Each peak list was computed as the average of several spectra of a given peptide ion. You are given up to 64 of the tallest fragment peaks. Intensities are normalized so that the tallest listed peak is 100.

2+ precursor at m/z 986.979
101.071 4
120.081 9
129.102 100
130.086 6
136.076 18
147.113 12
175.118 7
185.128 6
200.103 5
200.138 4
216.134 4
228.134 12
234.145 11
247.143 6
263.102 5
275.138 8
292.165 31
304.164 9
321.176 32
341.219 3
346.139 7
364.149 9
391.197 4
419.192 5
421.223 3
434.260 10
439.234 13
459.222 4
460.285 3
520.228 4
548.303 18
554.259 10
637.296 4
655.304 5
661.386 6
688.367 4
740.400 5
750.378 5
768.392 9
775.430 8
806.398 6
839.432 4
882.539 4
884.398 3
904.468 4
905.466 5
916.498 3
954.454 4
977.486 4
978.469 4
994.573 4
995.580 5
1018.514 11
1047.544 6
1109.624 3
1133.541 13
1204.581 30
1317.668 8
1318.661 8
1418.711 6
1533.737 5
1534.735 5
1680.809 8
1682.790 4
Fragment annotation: {"y1": 147.113, "y2": 234.145, "y3": 321.176, "y4": 434.260, "y5": 548.303, "y6": 661.386, "y7": 775.430, "y8": 904.468, "b2": 292.165, "b3": 439.234, "b4": 554.259, "b5": 655.304, "b6": 768.392, "b7": 839.432, "b8": 954.454, "y1-H2O": 129.102, "y1-NH3": 130.086, "y2-H2O": 216.134, "b2-NH3": 275.138, "b3-H2O": 421.223, "b5-H2O": 637.296, "b6-H2O": 750.378, "a6": 740.400, "precursor-NH3(2+)": 978.469, "internal IA": 185.128, "internal NL-CO": 200.138, "internal NL": 228.134, "internal FD": 263.102, "internal LNI": 341.219, "internal FDT-H2O": 346.139, "internal FDT": 364.149, "internal KFD": 391.197, "immonium F": 120.081, "immonium Y": 136.076}
Peptide call: YKFDTIADN(deam)ENLNISSK
Reliability: strong
Mods: deamidation on N9 | Elemental formula: C86H133N21O32 | Cleavages seen: 15 of 16 | Protein: Membrane protein insertase YidC (yidC, P25714) | Residues: 233-249 | Protein's organism: Escherichia coli | Residues whose order the peaks leave open: Y1-K2

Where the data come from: The sample comes from Escherichia coli. Fragmentation: HCD.